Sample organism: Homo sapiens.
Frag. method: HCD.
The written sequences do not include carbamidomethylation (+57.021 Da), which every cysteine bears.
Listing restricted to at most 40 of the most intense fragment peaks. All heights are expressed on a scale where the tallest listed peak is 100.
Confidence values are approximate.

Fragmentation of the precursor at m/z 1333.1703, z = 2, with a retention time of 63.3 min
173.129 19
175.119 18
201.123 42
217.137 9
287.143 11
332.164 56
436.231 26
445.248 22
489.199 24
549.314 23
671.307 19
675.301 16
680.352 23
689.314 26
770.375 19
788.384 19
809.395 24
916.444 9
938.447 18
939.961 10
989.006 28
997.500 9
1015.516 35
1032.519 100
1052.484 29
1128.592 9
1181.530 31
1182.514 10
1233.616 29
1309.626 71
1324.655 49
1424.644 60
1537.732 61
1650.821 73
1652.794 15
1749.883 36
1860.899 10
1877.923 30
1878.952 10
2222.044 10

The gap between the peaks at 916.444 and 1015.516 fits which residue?
Spacing 99.072 -> valine (V), residue mass 99.068.

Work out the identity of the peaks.
175.119 = y1 +R, 436.231 = y3 +FN, 549.314 = y4 +L, 680.352 = y5 +M, 809.395 = y6 +E, 938.447 = y7 +E, 1052.484 = y8 +N, 1181.530 = y9 +E, 1309.626 = y10 +K, 1424.644 = y11 +D, 1537.732 = y12 +L, 1650.821 = y13 +L, 1749.883 = y14 +V, 1877.923 = y15 +Q, 989.006 = y16++ +V, 201.123 = b2 +SI, 332.164 = b3 +M, 445.248 = b4 +I, 689.314 = b6 +ED, 788.384 = b7 +V, 916.444 = b8 +Q, 1015.516 = b9 +V, 1128.592 = b10 +L, 1860.899 = y15-NH3, 671.307 = b6-H2O, 770.375 = b7-H2O, 997.500 = b9-H2O, 173.129 = a2, 1324.655 = parent-NH3++, 489.199 = int MIED

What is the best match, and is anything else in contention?
* SIMIEDVQVLLDKENEEMLFNR (confidence 0.99)

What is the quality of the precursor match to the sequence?
By calculation the m/z is 1333.1642, which means an error of +4.6 ppm.

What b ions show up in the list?
b2, b3, b4, b6, b7, b8, b9 and b10.

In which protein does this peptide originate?
Carboxypeptidase A2 (CPA2, P48052), residues 89 to 110.

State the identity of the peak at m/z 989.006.
The peak at m/z 989.006 is the ion y16++, which here means the last 16 residues (VQVLLDKENEEMLFNR), charge 2+.